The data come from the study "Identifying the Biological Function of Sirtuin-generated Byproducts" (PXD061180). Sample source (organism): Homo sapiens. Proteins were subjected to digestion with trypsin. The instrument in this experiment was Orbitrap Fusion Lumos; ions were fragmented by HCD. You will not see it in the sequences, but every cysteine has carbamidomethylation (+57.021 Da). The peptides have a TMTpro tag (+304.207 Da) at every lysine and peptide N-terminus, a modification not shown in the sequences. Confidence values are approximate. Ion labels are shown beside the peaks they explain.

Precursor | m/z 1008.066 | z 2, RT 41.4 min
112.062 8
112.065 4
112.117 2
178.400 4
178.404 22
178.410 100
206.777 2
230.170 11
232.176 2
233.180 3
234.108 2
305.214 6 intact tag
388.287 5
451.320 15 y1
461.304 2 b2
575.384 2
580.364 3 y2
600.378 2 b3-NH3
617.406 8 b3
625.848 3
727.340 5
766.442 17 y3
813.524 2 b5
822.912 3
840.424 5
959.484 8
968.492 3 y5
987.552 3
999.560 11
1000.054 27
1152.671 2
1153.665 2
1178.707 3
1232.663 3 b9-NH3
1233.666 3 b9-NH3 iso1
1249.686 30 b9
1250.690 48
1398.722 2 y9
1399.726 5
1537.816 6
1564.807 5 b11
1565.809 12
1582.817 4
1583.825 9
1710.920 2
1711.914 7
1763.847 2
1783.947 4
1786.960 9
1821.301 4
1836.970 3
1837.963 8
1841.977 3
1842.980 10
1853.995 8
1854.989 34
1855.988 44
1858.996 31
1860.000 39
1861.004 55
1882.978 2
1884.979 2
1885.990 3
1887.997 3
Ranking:
1) GVRPVSFSDWEK | secure
Mods: only the fixed ones
Molecular formula: C80[13C]14H145N19[15N]4O25
Calculated monoisotopic mass: 2014.1133 Da
Share of listed intensity explained: 14%
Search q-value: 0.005
Taxon: Homo sapiens
Residues whose order the peaks leave open: G1-V2, P4-V5, S6-F7, S8-D9